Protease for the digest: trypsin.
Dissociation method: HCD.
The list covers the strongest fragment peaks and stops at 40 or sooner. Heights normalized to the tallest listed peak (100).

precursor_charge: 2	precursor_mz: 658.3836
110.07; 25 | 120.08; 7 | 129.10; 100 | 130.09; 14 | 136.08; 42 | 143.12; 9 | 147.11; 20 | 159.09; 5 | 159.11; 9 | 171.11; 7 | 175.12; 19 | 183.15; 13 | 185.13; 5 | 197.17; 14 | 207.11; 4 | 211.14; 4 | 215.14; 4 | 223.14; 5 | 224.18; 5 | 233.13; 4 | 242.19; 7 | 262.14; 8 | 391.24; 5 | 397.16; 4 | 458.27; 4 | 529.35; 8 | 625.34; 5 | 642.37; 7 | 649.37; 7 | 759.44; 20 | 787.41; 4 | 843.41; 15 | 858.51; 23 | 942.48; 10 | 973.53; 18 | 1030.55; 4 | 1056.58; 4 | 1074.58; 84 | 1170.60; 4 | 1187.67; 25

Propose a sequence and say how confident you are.
KITDVTEQILR, probability 0.99

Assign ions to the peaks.
175.12: y1, 529.35: y4, 759.44: y6, 858.51: y7, 973.53: y8, 1074.58: y9, 1187.67: y10, 242.19: b2, 458.27: b4, 787.41: b7, 1056.58: y9-18, 224.18: b2-18, 649.37: prec-18^2+

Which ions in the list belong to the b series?
b2, b4 and b7.

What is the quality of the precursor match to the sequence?
theoretical_mz=658.3826; error=+1.5 ppm.

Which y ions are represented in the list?
y1, y4, y6, y7, y8, y9 and y10.

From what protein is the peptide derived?
Eukaryotic translation initiation factor isoform 4G-1 (Q03387), residues 76 to 86; number of other genes with the same peptide: 4.